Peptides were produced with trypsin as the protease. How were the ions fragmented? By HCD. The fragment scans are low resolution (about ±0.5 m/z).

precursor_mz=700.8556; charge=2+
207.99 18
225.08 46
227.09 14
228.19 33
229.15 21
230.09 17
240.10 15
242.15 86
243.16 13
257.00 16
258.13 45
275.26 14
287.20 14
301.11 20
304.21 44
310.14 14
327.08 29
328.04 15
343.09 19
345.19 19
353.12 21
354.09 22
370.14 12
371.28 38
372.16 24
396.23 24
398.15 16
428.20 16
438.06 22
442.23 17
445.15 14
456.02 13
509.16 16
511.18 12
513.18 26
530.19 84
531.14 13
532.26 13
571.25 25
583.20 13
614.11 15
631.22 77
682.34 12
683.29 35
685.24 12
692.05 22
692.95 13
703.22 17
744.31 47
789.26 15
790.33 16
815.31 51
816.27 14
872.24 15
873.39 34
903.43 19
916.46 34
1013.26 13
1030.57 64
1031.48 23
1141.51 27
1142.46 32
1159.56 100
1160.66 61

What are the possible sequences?
LQENTALTPEER (prob. 0.99)

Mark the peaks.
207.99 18 unknown
225.08 46 b2-NH3
227.09 14 unknown
228.19 33 unknown
229.15 21 unknown
230.09 17 unknown
240.10 15 unknown
242.15 86 b2
243.16 13 unknown
257.00 16 unknown
258.13 45 unknown
275.26 14 unknown
287.20 14 y2-NH3
301.11 20 unknown
304.21 44 y2
310.14 14 unknown
327.08 29 unknown
328.04 15 unknown
343.09 19 a3
345.19 19 unknown
353.12 21 b3-H2O
354.09 22 b3-NH3
370.14 12 unknown
371.28 38 b3
372.16 24 unknown
396.23 24 unknown
398.15 16 unknown
428.20 16 unknown
438.06 22 unknown
442.23 17 unknown
445.15 14 unknown
456.02 13 unknown
509.16 16 unknown
511.18 12 unknown
513.18 26 y4-NH3
530.19 84 y4
531.14 13 y4 isotope
532.26 13 unknown
571.25 25 unknown
583.20 13 unknown
614.11 15 unknown
631.22 77 y5
682.34 12 unknown
683.29 35 unknown
685.24 12 unknown
692.05 22 parent-H2O++
692.95 13 unknown
703.22 17 unknown
744.31 47 y6
789.26 15 unknown
790.33 16 unknown
815.31 51 y7
816.27 14 y7 isotope
872.24 15 unknown
873.39 34 unknown
903.43 19 unknown
916.46 34 y8
1013.26 13 unknown
1030.57 64 y9
1031.48 23 y9 isotope
1141.51 27 y10-H2O
1142.46 32 unknown
1159.56 100 y10
1160.66 61 y10 isotope

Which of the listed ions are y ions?
y2, y4, y5, y6, y7, y8, y9 and y10.